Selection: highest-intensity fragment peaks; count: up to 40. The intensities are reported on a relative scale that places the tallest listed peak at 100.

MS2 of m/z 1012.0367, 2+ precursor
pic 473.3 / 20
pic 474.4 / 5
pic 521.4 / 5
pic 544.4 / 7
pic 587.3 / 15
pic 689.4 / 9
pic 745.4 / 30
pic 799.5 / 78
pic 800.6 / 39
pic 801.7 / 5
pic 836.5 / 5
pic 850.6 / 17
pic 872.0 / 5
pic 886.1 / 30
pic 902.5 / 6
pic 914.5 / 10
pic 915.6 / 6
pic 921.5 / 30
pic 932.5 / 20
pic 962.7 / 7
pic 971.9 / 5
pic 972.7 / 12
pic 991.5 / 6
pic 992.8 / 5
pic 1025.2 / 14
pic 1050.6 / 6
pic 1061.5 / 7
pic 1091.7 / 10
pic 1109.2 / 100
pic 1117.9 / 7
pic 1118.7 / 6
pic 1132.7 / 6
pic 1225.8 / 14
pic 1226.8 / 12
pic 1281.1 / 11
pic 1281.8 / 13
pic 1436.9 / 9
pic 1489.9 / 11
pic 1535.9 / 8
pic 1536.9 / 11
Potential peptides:
* [+229.1629]-LEDETDEAK[+229.1629]PLAAY [secure]
Mods: a TMT 6/10/11-plex tag on the N-terminus and a TMT 6/10/11-plex tag on K9; Molecular formula: C84[13C]8H145N17[15N]2O31; Error: +1.3 ppm; Explained intensity: 52%; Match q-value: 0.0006; Observed mass: 2022.059 Da; Cleavage: one end was not made by the enzyme
Peak labels: 587.3 [b3], 745.4 [b9 2+], 799.5 [b5-H2O], 800.6 [b5-H2O 13C], 850.6 [b11 2+], 886.1 [b12 2+], 914.5 [b6-H2O], 915.6 [b6-H2O 13C], 921.5 [b13 2+], 932.5 [b6], 962.7 [y7], 1061.5 [b7], 1091.7 [y8], 1132.7 [b8], 1436.9 [y11], 1489.9 [b9]

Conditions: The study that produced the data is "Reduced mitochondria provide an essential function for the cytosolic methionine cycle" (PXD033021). This one is from Paratrimastix pyriformis. Experimental condition: material: cells; tmt channels: differential centrifugation subcellular fractions (LOPIT). Proteolysis was carried out with trypsin. Spectra were acquired by CID fragmentation; the instrument was Orbitrap Fusion. The fragment scans are low resolution (about ±0.5 m/z).